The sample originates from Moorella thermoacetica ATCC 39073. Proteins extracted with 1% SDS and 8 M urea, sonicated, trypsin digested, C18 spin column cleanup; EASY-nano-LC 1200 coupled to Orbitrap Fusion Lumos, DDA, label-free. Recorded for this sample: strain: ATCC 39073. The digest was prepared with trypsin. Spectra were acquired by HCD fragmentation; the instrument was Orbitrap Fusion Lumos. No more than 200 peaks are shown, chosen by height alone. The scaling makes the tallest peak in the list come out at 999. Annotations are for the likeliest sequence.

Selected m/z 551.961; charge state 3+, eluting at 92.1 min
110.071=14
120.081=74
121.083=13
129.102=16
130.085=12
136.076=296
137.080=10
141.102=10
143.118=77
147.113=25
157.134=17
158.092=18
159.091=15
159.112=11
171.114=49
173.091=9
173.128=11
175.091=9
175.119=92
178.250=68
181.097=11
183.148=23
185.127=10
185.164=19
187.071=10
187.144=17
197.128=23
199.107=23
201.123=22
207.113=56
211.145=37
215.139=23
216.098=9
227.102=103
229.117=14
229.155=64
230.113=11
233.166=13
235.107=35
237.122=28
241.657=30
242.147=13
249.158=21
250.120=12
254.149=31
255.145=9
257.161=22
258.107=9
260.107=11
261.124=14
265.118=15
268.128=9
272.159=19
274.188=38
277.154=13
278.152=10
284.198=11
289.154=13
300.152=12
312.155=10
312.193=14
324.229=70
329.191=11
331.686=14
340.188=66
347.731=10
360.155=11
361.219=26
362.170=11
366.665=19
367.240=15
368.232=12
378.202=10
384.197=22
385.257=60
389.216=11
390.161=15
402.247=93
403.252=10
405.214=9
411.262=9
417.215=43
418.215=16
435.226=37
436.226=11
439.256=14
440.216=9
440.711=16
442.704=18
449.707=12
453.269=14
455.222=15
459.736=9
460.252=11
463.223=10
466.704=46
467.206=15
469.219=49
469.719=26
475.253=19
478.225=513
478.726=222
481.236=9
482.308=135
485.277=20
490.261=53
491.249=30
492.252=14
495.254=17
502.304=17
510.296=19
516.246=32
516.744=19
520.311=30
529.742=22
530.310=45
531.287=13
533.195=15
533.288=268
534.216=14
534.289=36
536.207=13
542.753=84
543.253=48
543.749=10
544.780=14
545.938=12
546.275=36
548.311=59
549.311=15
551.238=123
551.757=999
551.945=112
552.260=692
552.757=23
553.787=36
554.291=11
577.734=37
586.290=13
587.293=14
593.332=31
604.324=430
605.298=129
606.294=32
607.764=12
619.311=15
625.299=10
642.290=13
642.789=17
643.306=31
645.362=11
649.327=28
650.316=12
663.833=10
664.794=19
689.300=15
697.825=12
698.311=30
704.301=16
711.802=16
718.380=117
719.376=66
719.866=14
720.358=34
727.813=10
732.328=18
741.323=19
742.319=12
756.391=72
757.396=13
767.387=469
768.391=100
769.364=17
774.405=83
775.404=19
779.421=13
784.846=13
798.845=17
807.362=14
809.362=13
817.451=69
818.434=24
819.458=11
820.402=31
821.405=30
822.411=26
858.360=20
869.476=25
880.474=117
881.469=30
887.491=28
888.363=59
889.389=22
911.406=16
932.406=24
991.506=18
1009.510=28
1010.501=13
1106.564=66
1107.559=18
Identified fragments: immonium Y 136.076, immonium Y M+1 137.080, a2 143.118, y1-NH3 158.092, b2 171.114, y1 175.119, int(IT-CO) 187.144, int(IT-H2O) 197.128, int(PE-CO) 199.107, int(YA-CO) 207.113, int(IT) 215.139, int(PE) 227.102, int(YA) 235.107, int(TY-CO) 237.122, int(IY-CO) 249.158, int(GIT-H2O) 254.149, y2-NH3 257.161, int(MQ) 260.107, int(YP) 261.124, int(TY) 265.118, int(GIT) 272.159, y2 274.188, int(IY) 277.154, b3 284.198, int(PEI) 340.188, int(TYP) 362.170, b4-H2O 367.240, int(ITY) 378.202, y6++ 384.197, y3 402.247, y3 M+1 403.252, int(GITY) 435.226, int(GITY) M+1 436.226, int(ITYP) 475.253, a5 520.311, y4 533.288, y4 M+1 534.289, y9-H2O++ 544.780, b5 548.311, b5 M+1 549.311, y9++ 553.787, y9++ M+1 554.291, y5-NH3 587.293, y5 604.324, b6 645.362, b7-H2O 756.391, b7-H2O M+1 757.396, y6 767.387, y6 M+1 768.391, b7 774.405, b7 M+1 775.404, b8-H2O 869.476, y7 880.474, b8 887.491, y8-H2O 991.506, y8 1009.510, y9 1106.564, y9 M+1 1107.559
Suggested sequence: LGITYPEIYAMQVR
Certainty: confident
Modified residues: none; Molecular formula: C76H120N18O21S; Theoretical neutral mass: 1652.8596 Da; Bond coverage: 11 of 13; Order taken from the database: L1-G2, T4-Y5